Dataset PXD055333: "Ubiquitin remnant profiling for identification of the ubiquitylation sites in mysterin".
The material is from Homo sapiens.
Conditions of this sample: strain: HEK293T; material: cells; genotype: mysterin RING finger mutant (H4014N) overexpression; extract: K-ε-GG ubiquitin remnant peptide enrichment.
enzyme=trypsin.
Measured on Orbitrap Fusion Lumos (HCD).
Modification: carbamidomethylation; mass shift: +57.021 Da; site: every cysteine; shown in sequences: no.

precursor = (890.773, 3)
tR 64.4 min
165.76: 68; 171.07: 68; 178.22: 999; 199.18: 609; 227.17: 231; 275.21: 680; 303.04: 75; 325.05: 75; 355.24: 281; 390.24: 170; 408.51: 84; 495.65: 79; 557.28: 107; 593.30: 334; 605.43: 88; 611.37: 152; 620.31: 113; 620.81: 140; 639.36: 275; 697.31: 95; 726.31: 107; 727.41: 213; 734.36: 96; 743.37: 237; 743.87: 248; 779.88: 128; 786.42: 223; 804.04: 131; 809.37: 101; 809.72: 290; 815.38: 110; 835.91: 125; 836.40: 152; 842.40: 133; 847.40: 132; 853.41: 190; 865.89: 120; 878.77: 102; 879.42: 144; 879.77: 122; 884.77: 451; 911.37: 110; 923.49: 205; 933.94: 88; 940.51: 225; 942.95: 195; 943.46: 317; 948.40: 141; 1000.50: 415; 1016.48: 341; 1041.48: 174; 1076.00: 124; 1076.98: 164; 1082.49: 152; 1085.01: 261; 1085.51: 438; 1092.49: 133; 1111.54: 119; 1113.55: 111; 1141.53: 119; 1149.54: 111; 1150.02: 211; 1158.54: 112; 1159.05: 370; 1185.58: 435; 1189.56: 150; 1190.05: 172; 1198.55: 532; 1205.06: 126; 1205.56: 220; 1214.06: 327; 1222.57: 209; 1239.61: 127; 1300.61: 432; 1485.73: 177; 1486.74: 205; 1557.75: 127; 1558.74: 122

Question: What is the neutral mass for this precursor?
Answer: 2669.297 Da, which is the difference m/z − 1.00728 multiplied by 3.

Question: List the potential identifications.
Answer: {"LIQFHFHW[Trp->Kynurenin]GSLDGQGSEHTVDKK": "90%"}

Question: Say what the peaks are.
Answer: y(2) 275.21, a(2) 199.18, b(21)++ 1198.55, precursor-H2O+++ 884.77, y(19)++ M+1 1085.51, y(11) 1185.58, y(12) 1300.61, y(9) 1000.50, y(18)++ 1016.48, y(11)++ 593.30, y(21)-NH3++ 1214.06, b(3) 355.24, b(5) 639.36, y(19)++ 1085.01, b(12)++ M+1 743.87, b(12)++ 743.37, b(2) 227.17, b(6) 786.42, y(6) 727.41, y(20)-NH3++ 1150.02, y(21)++ 1222.57, b(12) M+1 1486.74, b(7) 923.49, y(17)++ 942.95, b(12) 1485.73, b(21)-NH3++ 1190.05, y(3) 390.24, a(5) 611.37, b(21)-H2O++ 1189.56, b(10)-H2O++ M+1 620.81, b(10)-H2O 1239.61, y(15) 1557.75, b(14)++ 835.91, y(19)-H2O++ 1076.00, y(10)-NH3 1111.54, b(10)-H2O++ 620.31, y(20)++ 1158.54, b(8) 1113.55, y(20)-H2O++ 1149.54, y(21)+++ 815.38, b(8)++ 557.28, b(12)-H2O++ 734.36, y(17)-H2O++ 933.94